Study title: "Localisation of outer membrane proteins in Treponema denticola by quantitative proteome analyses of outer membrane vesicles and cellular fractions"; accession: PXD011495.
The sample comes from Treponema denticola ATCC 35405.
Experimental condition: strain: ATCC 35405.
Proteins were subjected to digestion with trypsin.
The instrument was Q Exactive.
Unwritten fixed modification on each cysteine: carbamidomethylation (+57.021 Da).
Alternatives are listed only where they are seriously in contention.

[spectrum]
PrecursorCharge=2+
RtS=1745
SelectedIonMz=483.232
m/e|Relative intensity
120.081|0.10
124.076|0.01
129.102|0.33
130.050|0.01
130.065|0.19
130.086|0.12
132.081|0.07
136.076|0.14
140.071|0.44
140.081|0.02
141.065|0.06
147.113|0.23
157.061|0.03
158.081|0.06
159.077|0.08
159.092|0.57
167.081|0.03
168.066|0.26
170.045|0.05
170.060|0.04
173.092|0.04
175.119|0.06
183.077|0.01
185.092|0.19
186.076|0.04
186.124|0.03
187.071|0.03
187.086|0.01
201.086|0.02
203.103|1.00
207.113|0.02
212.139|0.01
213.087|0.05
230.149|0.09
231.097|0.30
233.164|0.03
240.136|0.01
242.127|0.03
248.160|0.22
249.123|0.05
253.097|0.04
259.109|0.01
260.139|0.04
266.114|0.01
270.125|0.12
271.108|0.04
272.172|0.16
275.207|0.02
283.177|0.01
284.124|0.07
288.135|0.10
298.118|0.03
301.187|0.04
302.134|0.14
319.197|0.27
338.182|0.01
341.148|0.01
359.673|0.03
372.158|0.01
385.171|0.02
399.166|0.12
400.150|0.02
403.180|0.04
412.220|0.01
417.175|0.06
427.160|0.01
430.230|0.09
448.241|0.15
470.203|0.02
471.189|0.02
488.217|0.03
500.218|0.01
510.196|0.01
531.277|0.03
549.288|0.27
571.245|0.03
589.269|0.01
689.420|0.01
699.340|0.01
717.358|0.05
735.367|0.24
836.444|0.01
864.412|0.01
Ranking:
#1 TEWTEATK	near certain, 99%
PTMs: none
Formula: C42H64N10O16
Calculated monoisotopic mass: 964.4502 Da
Bonds covered: 7 of 7
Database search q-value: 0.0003
Protein's organism: Treponema denticola
Precursor neutral mass: 964.449 Da
Residues whose order the peaks leave open: none
Ions assigned:
ion	m/z
y(1)-H2O	129.102
y(1)-NH3	130.086
y(1)	147.113
imm W	159.092
internal AT	173.092
internal EA-H2O	183.077
internal EA	201.086
a(2)	203.103
b(2)-H2O	213.087
y(2)-H2O	230.149
b(2)	231.097
y(2)	248.160
internal WT-CO	260.139
internal WT-H2O	270.125
internal TEA-H2O	284.124
internal WT	288.135
y(3)-H2O	301.187
internal TEA	302.134
y(3)	319.197
y(6)-NH3++	359.673
b(3)-H2O	399.166
internal TEAT	403.180
b(3)	417.175
y(4)-H2O	430.230
y(4)	448.241
internal WTEA	488.217
b(4)-H2O	500.218
y(5)-H2O	531.277
y(5)	549.288
y(6)-H2O	717.358
y(6)	735.367
y(7)	864.412